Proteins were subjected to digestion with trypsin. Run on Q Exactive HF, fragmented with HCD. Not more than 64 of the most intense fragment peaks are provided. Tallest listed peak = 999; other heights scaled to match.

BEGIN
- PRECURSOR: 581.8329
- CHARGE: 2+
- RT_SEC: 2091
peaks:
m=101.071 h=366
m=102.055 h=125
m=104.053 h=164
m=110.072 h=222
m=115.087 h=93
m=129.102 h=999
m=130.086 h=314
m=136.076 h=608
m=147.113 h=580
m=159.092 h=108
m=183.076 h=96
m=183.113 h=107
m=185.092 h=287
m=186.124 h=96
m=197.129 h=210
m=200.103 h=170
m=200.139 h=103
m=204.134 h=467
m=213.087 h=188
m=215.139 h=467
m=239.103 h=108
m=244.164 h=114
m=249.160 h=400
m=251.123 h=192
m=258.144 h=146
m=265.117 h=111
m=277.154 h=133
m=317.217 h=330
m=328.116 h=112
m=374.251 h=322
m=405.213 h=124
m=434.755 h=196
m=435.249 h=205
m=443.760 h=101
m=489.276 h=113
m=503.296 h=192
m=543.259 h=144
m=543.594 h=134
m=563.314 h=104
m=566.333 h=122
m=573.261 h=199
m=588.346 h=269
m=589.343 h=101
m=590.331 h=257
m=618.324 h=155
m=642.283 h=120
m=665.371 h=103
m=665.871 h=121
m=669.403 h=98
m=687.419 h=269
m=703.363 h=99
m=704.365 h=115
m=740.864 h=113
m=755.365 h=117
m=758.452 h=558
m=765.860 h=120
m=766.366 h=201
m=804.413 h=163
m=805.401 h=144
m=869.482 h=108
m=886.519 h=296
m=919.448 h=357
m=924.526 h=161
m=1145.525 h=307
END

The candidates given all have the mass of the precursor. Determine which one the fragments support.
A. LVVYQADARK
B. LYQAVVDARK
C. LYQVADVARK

LYQAVVDARK, choice B. Matched b and y ions: 3 for A, 10 for B and 8 for C.

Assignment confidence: 0.99
Peak assignments: 101.071 immonium Q, 129.102 y1-H2O, 130.086 y1-NH3, 136.076 immonium Y, 147.113 y1, 249.160 a2, 277.154 b2, 374.251 y3, 405.213 b3, 434.755 y8-H2O++, 435.249 y8-NH3++, 443.760 y8++, 489.276 y4, 588.346 y5, 669.403 y6-H2O, 687.419 y6, 758.452 y7, 869.482 y8-NH3, 886.519 y8
Looks chimeric with: DPDAAKPEDWDERAK (3+), giving 213.087 b2, 328.116 b3, 503.296 y4, 618.324 y5, 1145.525 y9